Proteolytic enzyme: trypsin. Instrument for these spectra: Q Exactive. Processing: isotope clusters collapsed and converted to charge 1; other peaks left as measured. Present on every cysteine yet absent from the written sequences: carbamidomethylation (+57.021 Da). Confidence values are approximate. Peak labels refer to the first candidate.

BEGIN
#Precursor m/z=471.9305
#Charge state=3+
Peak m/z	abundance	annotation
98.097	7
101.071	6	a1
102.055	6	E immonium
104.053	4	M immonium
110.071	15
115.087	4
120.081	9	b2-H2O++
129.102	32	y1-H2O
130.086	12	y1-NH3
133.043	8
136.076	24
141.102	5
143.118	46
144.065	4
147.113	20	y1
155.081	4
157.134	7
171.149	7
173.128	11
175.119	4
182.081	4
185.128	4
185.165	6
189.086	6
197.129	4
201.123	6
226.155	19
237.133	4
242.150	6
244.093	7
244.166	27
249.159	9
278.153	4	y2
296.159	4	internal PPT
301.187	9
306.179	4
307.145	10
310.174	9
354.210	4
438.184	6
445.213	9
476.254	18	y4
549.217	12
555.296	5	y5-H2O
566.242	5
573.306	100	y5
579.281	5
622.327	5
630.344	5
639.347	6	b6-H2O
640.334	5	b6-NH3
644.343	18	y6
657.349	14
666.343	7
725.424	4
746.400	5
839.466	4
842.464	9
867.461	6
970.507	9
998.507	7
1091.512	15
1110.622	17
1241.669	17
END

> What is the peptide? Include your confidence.
#1 QKEISALAPPTMK 99%

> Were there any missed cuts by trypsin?
1 altogether: after K2.

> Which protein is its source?
Uncharacterized protein (NEMVEDRAFT_v1g188243, A7SCN8), residues 315 to 327 (not unique: other genes encoding it, 1).

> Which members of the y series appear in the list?
y1, y2, y4, y5 and y6.

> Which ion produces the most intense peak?
Ion y5 is the peak at m/z 573.306: the last 5 residues (PPTMK), charge 1+.